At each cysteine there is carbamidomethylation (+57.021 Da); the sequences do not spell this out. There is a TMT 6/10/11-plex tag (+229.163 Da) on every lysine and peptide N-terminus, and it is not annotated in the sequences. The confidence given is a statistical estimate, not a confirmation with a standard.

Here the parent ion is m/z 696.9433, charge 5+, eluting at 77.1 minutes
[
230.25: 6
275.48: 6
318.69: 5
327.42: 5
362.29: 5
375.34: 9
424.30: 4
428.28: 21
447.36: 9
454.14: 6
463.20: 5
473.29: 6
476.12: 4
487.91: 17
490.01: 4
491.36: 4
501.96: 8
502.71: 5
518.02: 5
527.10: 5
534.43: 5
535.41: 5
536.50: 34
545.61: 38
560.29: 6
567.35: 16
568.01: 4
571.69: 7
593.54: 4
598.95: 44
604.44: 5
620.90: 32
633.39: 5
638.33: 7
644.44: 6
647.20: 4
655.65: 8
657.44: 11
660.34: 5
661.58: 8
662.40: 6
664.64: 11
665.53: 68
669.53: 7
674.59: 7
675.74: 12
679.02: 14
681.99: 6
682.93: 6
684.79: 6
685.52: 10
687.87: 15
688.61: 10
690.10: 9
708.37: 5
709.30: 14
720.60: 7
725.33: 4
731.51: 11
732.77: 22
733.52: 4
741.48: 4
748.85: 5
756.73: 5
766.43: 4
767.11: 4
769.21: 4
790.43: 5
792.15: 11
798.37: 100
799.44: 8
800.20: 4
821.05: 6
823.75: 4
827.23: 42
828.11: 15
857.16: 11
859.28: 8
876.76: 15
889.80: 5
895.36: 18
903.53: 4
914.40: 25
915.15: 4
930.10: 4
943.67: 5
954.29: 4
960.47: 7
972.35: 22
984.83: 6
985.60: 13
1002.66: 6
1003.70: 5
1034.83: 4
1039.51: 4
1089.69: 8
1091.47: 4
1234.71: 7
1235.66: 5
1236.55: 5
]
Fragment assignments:
657.44  y6
857.16  y15++
690.10  y19+++
709.30  y20+++ +G
732.77  y21+++ +A
827.23  y24+++ +SPV
895.36  y26+++ +GF
914.40  y27+++ +G
972.35  y29+++ +SS
454.14  b2 +HS
567.35  b3 +L
741.48  b5 +SS
428.28  b7++ +GG
1002.66  b8 +F
501.96  b8++
545.61  b9++ +S
679.02  b12++ +PVA
798.37  b6 or y23+++
1003.70  b8 13C
Call: HSLSSGGFSPVAGVGAQDGDYQRPHSAQPADR
Confidence: 0.99
Mods: only the fixed ones | Error: +0.9 ppm | Intensity explained: 37% | Cleavages seen: 12 of 31 | Protein's organism: Homo sapiens | Neutral mass: 3479.680 Da | Residues the ladder does not order: H1-S2, P10-V11, V14-Q17, D18-S26, A27-R32

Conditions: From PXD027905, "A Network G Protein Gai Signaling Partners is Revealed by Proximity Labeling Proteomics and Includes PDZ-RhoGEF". The sample analysed here came from Homo sapiens. Protease: trypsin. Acquired on Orbitrap Fusion with CID. MS2 resolution: low (0.5 m/z tolerance).